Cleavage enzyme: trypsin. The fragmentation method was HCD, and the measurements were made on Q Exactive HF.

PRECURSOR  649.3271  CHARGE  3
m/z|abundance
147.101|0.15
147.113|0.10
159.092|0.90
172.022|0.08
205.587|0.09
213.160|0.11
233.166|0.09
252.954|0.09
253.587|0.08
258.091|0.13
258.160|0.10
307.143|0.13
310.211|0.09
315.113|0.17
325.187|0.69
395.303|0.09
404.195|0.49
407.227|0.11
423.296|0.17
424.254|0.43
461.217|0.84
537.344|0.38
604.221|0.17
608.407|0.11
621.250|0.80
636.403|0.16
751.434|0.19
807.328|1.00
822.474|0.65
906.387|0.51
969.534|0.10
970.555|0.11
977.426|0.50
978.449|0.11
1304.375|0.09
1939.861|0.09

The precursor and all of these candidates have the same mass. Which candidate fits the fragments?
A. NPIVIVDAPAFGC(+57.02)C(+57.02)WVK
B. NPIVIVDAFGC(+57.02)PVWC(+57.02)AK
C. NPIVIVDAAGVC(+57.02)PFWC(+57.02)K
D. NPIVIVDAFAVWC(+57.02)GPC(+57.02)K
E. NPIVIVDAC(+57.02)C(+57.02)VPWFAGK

Answer D: NPIVIVDAFAVWC(+57.02)GPC(+57.02)K.

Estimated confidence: 99%
Interpreted peaks: 147.113 [y1], 159.092 [immonium W], 213.160 [int(IV)], 258.091 [int(PC(+57.02))], 307.143 [y2], 310.211 [int(PIV)], 315.113 [int(C(+57.02)GP)], 325.187 [b3], 404.195 [y3], 407.227 [b4-NH3], 423.296 [int(PIVI)], 424.254 [b4], 461.217 [y4], 537.344 [b5], 604.221 [y5-NH3], 621.250 [y5], 636.403 [b6], 751.434 [b7], 807.328 [y6], 822.474 [b8], 906.387 [y7], 969.534 [b9], 977.426 [y8]